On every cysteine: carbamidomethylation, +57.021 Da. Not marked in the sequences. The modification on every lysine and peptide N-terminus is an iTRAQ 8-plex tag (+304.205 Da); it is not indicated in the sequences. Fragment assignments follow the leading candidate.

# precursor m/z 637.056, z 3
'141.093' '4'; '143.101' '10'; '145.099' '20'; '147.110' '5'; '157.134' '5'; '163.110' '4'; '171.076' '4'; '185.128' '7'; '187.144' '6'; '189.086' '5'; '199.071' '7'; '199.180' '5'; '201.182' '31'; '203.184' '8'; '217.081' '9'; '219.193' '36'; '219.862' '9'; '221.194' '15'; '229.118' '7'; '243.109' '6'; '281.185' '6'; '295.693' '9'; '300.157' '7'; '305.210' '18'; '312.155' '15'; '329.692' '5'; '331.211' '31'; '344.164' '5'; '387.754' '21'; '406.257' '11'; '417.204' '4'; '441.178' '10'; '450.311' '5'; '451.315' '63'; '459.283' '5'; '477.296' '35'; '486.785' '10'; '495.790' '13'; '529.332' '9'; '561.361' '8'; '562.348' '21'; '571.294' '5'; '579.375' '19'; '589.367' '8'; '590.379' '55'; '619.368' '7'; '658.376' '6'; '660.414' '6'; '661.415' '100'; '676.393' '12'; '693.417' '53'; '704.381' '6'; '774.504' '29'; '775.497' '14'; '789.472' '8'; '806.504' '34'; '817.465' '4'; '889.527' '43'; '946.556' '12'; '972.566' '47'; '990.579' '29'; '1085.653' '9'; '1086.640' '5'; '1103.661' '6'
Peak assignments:
- 157.13: internal AI-28
- 185.13: internal AI
- 189.09: internal DT-28
- 199.07: internal DT-18
- 217.08: internal DT
- 229.12: internal ID
- 243.11: internal NQ
- 300.16: internal AID
- 305.21: cleaved tag
- 406.26: b1
- 451.32: y1
- 459.28: b2-18
- 477.30: b2
- 561.36: y2-18
- 562.35: y2-17
- 579.38: y2
- 590.38: b3
- 661.42: b4
- 676.39: y3-17
- 693.42: y3
- 774.50: b5
- 789.47: y4-17
- 806.50: y4
- 889.53: b6
- 972.57: b7-18
- 990.58: b7
- 1085.65: b8-18
- 1103.66: b8
Interpretation: TAIAIDTIINQK
How sure: very high, 99%
Modified residues: only the fixed ones
Formula: C71[13C]14H149N21[15N]2O25
Explained intensity: 64%
Bond coverage: 11 of 11
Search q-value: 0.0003

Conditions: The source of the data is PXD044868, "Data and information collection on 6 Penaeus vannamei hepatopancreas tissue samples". The biological source of the sample is Penaeus vannamei. Sample details: material: hepatopancreas; treatment: white spot syndrome virus infection; time: 12 h post infection. The enzyme used for digestion was trypsin. Acquisition instrument: Q Exactive HF.